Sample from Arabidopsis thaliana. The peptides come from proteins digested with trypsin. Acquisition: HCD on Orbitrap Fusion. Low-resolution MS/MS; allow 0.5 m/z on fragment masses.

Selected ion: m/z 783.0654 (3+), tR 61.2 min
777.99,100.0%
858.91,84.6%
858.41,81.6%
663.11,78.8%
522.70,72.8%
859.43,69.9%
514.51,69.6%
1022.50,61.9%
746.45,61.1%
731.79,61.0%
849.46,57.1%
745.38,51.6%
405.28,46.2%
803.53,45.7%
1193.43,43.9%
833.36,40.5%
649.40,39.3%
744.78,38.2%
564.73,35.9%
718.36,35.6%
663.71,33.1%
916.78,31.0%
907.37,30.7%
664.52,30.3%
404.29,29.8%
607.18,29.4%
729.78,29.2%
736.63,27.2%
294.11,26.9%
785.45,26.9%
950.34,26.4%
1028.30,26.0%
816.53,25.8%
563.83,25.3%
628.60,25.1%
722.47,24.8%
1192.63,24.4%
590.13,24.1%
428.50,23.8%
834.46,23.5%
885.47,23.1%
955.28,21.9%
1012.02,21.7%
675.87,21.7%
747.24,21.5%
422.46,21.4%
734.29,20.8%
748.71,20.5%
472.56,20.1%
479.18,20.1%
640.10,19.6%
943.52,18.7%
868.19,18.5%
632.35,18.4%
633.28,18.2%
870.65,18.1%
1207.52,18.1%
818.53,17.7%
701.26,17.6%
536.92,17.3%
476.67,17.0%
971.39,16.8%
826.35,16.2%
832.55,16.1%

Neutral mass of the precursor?
Neutral mass = 3 × (m/z − 1.00728) = 2346.174 Da.

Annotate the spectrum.
y2 +FK 294.11
y3 +Q 422.46
y5 +PI 632.35
y6 +N 746.45
y8 +YI 1022.50
y10 +GL 1192.63
b7 833.36
b9++ +HG 514.51
b11++ +QG 607.18
b12++ +L 663.11
b13++ +Y 744.78
b15++ +IN 858.41
b16++ +P 907.37
y3-H2O 404.29
b7 isotope 834.46

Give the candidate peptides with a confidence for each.
RDETPFSHGQGLYINPIQFK
Confidence: 99%

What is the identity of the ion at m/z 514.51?
The signal at m/z 514.51 is annotated b9++: the first 9 residues (RDETPFSHG), charge 2+.

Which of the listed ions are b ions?
b7, b9, b11, b12, b13, b15 and b16.